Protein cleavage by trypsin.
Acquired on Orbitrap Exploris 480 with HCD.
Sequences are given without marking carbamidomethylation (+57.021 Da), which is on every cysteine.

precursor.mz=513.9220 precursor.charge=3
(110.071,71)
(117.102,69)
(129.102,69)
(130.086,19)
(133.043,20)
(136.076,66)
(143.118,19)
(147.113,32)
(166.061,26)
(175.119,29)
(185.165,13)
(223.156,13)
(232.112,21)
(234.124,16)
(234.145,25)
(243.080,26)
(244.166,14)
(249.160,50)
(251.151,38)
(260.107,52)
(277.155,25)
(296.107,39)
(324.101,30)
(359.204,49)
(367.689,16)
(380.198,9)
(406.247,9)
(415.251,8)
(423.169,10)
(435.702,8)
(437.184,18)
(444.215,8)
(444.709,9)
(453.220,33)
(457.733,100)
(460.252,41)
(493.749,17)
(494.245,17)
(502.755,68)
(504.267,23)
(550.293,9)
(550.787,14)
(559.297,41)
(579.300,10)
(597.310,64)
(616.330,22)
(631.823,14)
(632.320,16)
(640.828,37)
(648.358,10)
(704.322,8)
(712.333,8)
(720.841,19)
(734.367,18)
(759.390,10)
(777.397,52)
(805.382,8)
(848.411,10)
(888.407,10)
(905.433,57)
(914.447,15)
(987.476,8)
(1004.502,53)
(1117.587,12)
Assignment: VCYIVGNHHTPSR (confident, 99%)
Monoisotopic mass: 1538.7412 Da
Precursor mass error: +1.9 ppm
Share of listed intensity explained: 62%
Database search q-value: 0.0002
Observed mass: 1538.744 Da
Peak identities:
(110.071,71) immonium H
(117.102,69) none
(129.102,69) none
(130.086,19) none
(133.043,20) immonium C(cam)
(136.076,66) immonium Y
(143.118,19) none
(147.113,32) none
(166.061,26) none
(175.119,29) y1
(185.165,13) none
(223.156,13) none
(232.112,21) a2
(234.124,16) none
(234.145,25) none
(243.080,26) none
(244.166,14) none
(249.160,50) internal-YI-CO
(251.151,38) none
(260.107,52) b2
(277.155,25) internal-YI
(296.107,39) internal-CY-CO
(324.101,30) internal-CY
(359.204,49) y3
(367.689,16) y6++
(380.198,9) none
(406.247,9) none
(415.251,8) none
(423.169,10) b3
(435.702,8) none
(437.184,18) internal-CYI
(444.215,8) y8-H2O++
(444.709,9) y8-NH3++
(453.220,33) y8++
(457.733,100) none
(460.252,41) y4
(493.749,17) y9-H2O++
(494.245,17) y9-NH3++
(502.755,68) y9++
(504.267,23) none
(550.293,9) y10-H2O++
(550.787,14) y10-NH3++
(559.297,41) y10++
(579.300,10) y5-H2O
(597.310,64) y5
(616.330,22) none
(631.823,14) y11-H2O++
(632.320,16) y11-NH3++
(640.828,37) y11++
(648.358,10) none
(704.322,8) none
(712.333,8) y12-NH3++
(720.841,19) y12++
(734.367,18) y6
(759.390,10) none
(777.397,52) none
(805.382,8) none
(848.411,10) y7
(888.407,10) y8-NH3
(905.433,57) y8
(914.447,15) none
(987.476,8) y9-NH3
(1004.502,53) y9
(1117.587,12) y10